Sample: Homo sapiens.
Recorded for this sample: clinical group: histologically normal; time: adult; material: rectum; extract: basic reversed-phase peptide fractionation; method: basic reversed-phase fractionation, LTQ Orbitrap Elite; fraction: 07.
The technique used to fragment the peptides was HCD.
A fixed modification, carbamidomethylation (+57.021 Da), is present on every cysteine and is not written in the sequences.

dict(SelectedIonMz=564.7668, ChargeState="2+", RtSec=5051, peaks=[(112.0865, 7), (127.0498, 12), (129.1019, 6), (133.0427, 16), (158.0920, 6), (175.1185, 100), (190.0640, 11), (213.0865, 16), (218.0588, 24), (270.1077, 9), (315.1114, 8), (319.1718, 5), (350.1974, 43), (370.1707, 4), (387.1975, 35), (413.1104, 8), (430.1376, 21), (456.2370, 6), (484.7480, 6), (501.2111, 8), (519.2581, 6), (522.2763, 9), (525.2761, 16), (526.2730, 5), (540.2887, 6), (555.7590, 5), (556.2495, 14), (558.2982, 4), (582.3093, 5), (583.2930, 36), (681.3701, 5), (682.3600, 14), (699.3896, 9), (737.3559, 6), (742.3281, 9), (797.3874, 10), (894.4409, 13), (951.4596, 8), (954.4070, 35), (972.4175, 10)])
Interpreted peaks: 112.09 [imm R-NH3] | 133.04 [a1] | 158.09 [y1-NH3] | 175.12 [y1] | 190.06 [a2] | 213.09 [int. PD] | 218.06 [b2] | 270.11 [int. GPD] | 315.11 [b3] | 350.20 [y6++] | 370.17 [y3-NH3] | 387.20 [y3] | 430.14 [b4] | 456.24 [y8++] | 484.75 [y9++] | 525.28 [int. PDVGR] | 526.27 [y4-NH3] | 555.76 [parent-H2O++] | 556.25 [parent-NH3++] | 582.31 [y5-H2O] | 583.29 [y5-NH3] | 682.36 [y6-NH3] | 699.39 [y6] | 742.33 [b7] | 797.39 [y7-NH3] | 894.44 [y8-NH3] | 951.46 [y9-NH3] | 954.41 [b9]
Rank 1: CGPDVGRPDR (99%)
Precursor mass error: +4.3 ppm
Explained intensity: 85%
Bond coverage: 6 of 9
From protein: Transgelin (TAGLN, Q01995)
Residues: 38-47
Order not shown by the fragments: V5-R7, P8-D9